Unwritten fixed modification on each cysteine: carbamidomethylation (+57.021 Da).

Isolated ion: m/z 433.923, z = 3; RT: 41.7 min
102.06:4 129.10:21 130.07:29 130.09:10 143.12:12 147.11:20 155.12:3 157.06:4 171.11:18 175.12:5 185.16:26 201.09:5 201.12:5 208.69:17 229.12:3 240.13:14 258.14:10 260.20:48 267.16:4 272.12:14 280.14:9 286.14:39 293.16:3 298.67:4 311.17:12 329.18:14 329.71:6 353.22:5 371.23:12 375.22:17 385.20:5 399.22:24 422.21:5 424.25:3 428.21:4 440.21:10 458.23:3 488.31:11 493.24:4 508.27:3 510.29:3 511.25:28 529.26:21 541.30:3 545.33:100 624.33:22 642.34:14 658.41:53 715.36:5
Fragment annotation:
147.11	y1 +K
260.20	y2 +I
375.22	y3 +D
488.31	y4 +L
545.33	y5 +G
658.41	y6 +L
329.71	y6++
258.14	b2 +EK
329.18	b3 +A
458.23	b4 +E
529.26	b5 +A
642.34	b6 +I
129.10	y1-H2O
130.09	y1-NH3
240.13	b2-H2O
311.17	b3-H2O
440.21	b4-H2O
511.25	b5-H2O
624.33	b6-H2O
102.06	a1
143.12	int LG-CO
171.11	int LG
201.09	int AE
201.12	int LD-CO
229.12	int LD
272.12	int AEA
286.14	int GLD
399.22	int LGLD
Assignment: EKAEAILGLDIK
Estimated confidence: confident
Elemental formula: C58H102N14O19 | Cleavages seen: 10 of 11 | From protein: Succinate--CoA ligase [ADP-forming] subunit beta (sucC, A0A9R0NRH5) | Measured neutral mass: 1298.747 Da | Residues the ladder does not order: E1-K2

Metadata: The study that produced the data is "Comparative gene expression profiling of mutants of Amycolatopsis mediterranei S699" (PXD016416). Species: Amycolatopsis mediterranei S699. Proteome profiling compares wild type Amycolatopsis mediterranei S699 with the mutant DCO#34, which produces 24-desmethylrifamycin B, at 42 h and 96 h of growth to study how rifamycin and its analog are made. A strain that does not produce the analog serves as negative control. Digestion protease: trypsin. Spectrometer: Q Exactive.